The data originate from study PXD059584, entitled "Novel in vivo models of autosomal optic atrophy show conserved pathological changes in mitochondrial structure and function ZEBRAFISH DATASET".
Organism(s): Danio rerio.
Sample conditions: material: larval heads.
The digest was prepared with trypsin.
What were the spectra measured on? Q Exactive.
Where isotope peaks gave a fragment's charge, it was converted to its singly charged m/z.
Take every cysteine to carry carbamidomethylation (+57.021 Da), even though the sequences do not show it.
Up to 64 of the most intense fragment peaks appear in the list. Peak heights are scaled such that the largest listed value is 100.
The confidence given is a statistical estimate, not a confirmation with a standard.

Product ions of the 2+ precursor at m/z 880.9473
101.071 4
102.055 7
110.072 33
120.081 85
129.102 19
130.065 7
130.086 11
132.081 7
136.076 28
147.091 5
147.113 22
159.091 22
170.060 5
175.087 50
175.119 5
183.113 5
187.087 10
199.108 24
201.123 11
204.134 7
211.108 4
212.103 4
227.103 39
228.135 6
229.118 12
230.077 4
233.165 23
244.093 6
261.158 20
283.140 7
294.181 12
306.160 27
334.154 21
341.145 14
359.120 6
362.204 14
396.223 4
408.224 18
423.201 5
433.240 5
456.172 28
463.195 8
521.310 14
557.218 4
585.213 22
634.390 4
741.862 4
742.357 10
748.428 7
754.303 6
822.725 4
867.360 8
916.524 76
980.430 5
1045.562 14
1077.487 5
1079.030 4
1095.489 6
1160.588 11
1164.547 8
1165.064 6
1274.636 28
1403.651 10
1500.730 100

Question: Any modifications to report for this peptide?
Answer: Modifications to report: none.

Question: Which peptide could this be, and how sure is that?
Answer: LFPENDEPANILNFK (firm, 99%)

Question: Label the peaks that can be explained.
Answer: y1 = 147.11, y2 = 294.18, y3 = 408.22, y4 = 521.31, y5 = 634.39, y6 = 748.43, y8 = 916.52, y9 = 1045.56, y10 = 1160.59, y11 = 1274.64, y13 = 1500.73, b2 = 261.16, y1-H2O = 129.10, y1-NH3 = 130.09, y13-H2O^2+ = 741.86, y13-NH3^2+ = 742.36, a2 = 233.17, int. PE-CO = 199.11, int. PE = 227.10, int. NI = 228.14, int. ND = 230.08, int. EN = 244.09, int. PAN = 283.14, int. PEN = 341.15, int. END = 359.12, int. PANI = 396.22, int. PEND = 456.17, int. PENDE = 585.21, immonium E = 102.06, immonium F = 120.08